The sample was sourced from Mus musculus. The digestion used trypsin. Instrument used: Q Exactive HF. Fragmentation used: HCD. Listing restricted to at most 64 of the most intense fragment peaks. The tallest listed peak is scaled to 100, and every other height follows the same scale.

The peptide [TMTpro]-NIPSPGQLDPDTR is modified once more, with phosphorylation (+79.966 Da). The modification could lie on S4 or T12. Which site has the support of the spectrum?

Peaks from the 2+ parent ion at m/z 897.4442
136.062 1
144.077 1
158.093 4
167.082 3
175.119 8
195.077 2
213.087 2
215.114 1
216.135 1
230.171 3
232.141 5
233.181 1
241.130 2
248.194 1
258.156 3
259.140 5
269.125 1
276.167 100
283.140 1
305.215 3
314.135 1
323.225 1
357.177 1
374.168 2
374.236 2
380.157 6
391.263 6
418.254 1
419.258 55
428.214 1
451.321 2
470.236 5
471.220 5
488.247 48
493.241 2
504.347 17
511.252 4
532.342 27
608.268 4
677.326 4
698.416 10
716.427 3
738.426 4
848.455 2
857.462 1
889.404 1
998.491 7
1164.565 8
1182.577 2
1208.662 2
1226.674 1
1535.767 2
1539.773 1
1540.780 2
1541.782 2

Site = S4; peptide = [TMTpro]-NIPS[Phospho]PGQLDPDTR. What is seen for y2+ at 276.167, y4+ at 488.247 and y9+ at 998.491 fits S4 and does not fit T12.

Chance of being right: 99%
Annotation:
276.167: y2+
419.258: b1+
488.247: y4+
532.342: b2+
504.347: a2+
698.416: b4-H3PO4+
1164.565: y11-H3PO4+
175.119: y1+
998.491: y9+
391.263: a1+
259.140: y2-NH3+
471.220: y4-NH3+
470.236: y4-H2O+
511.252: PGQLD internal
158.093: y1-NH3+
305.215: whole tag
258.156: y2-H2O+
213.087: DP internal
848.455: prec-H3PO4++
1208.662: b9-H3PO4+
374.168: y3-NH3+
314.135: PDT internal
283.140: PGQ internal
357.177: QLD internal